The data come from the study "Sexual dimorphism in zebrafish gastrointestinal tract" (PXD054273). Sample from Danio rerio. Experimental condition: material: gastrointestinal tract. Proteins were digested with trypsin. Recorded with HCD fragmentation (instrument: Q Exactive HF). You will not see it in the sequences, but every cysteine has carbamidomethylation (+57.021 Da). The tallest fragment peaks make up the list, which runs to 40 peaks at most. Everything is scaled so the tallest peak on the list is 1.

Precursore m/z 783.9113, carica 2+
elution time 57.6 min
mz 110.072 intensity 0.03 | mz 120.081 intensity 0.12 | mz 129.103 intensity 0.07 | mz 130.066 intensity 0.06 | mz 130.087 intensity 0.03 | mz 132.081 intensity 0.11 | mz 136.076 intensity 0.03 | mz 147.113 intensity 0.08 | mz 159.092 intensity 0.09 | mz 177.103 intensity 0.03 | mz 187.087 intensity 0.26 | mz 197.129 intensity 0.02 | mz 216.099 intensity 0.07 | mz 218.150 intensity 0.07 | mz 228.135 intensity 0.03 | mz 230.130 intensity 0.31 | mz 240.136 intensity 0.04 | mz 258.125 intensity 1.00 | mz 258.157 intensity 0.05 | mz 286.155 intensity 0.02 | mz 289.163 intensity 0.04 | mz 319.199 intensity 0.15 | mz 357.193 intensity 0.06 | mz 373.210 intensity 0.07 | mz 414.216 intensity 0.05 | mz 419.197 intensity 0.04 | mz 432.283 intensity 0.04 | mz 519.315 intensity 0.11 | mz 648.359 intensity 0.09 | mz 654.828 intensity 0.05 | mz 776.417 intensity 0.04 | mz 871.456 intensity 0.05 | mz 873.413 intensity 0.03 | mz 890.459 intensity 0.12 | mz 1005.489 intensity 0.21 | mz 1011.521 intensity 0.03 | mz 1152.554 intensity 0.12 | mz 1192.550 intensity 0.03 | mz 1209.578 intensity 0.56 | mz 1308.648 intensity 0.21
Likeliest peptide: TNIQVFQTYVPEK, probability 0.90
Modifications: none
Formula: C72H111N17O22
Monoisotopic mass: 1565.8090 Da
Source protein: Alpha-1,3-mannosyl-glycoprotein 4-beta-N-acetylglucosaminyltransferase C (mgat4c, Q5U3T0)
Location: 318-330
Taxon: Danio rerio
Neutral mass: 1565.808 Da
Residues whose order the peaks leave open: T1-N2, I3-V5, F6-V10, P11-E12
Ion assignments:
* 120.081 = imm. F
* 129.103 = y1-H2O
* 130.087 = y1-NH3
* 136.076 = imm. Y
* 147.113 = y1
* 216.099 = b2
* 373.210 = y3
* 1011.521 = y8
Probable second peptide in the scan: AWVGFDNQESITAK, 2+, precursor 783.38. Ions: y2 218.150, b2 258.125, y3 319.199, b3 357.193, b4 414.216, y4 432.283, y5 519.315, y6 648.359, y7 776.417, y8 890.459, y9 1005.489, y10 1152.554, y11 1209.578, y12 1308.648